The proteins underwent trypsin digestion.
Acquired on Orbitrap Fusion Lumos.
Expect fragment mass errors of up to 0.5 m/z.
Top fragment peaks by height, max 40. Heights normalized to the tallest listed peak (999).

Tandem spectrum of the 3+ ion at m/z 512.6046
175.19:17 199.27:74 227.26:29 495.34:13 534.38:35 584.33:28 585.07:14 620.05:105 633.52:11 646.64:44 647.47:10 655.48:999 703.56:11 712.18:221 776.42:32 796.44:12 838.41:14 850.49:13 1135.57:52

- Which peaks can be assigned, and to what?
  175.19: y_1 +R, 534.38: y_4 +MLD, 796.44: y_6 +FD, 620.05: y_10++, 655.48: y_11++ +A, 712.18: y_12++ +I, 227.26: b_2 +II, 646.64: y_11-H2O++, 199.27: a_2

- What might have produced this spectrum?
  IIAATNRFDMLDR 99%